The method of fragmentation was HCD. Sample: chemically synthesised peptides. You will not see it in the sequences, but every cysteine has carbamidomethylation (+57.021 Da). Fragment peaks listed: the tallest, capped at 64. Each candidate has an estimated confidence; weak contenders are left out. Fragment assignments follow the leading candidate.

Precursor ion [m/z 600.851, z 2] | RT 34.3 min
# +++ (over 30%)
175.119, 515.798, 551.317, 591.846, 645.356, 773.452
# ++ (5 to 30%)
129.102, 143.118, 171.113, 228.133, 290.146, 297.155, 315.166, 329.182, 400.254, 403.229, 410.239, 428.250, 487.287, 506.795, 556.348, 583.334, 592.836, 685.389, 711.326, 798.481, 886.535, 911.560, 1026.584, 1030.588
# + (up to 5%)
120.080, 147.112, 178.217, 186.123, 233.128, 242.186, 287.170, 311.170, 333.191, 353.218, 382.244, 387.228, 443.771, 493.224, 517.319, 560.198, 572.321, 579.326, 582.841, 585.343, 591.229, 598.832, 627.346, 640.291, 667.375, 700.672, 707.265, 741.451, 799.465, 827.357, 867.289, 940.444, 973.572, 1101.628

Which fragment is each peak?
515.80  y(9)^2
551.32  y(10)^2
591.85  precursor-18^2
773.45  y(6)
175.12  y(1)
645.36  y(5)
1030.59  y(9)
1026.58  b(10)
886.54  y(7)
171.11  b(2)
487.29  y(8)^2
428.25  b(5)
315.17  b(4)
410.24  b(5)-18
143.12  a(2)
685.39  b(7)
400.25  a(5)
556.35  b(6)
403.23  y(3)
290.15  y(2)
329.18  internal AGSL
506.80  y(9)-18^2
297.16  b(4)-18
911.56  b(9)
228.13  b(3)
1101.63  y(10)
973.57  y(8)
627.35  y(5)-18
387.23  y(6)^2
287.17  a(4)
242.19  internal LK
443.77  y(7)^2
667.38  b(7)-18

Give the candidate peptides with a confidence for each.
VAGSLKELIDR (firm)